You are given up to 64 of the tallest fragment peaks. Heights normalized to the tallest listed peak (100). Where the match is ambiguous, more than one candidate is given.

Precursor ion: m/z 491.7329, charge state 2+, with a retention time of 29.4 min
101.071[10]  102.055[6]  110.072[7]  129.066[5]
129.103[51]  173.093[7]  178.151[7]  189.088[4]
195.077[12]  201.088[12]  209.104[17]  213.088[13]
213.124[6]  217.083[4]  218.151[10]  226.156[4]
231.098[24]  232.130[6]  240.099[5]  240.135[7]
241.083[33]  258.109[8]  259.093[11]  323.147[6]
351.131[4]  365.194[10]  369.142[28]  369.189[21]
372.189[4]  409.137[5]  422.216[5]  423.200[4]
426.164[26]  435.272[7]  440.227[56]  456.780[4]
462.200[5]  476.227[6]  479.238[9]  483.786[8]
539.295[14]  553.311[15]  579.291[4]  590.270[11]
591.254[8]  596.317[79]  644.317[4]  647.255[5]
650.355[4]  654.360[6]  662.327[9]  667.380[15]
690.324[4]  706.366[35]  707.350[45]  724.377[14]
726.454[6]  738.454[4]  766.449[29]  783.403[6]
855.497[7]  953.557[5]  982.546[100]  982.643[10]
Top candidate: EEQGVAHNV
Probability correct: 0.99
Modifications: none
Error: -0.3 ppm
Intensity explained: 48%
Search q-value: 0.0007
Protein's organism: Homo sapiens
Observed mass: 981.451 Da
Order not shown by the fragments: N8-V9
Fragment assignments:
232.130,y2
369.189,y3
440.227,y4
539.295,y5
596.317,y6
724.377,y7
259.093,b2
422.216,y4-18
423.200,y4-17
579.291,y6-17
707.350,y7-17
241.083,b2-18
369.142,b3-18
426.164,b4-18
102.055,a1
231.098,a2
209.104,int. AH
240.099,int. EQ-18
258.109,int. EQ
323.147,int. AHN
365.194,int. GVAH
101.071,imm(Q)
110.072,imm(H)

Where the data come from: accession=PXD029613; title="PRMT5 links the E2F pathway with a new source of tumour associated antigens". In terms of species, the sample is from Homo sapiens. Experimental condition: strain: HCT116; material: colon cancer cells. There was no protease digestion in this experiment. The instrument was Orbitrap Fusion Lumos.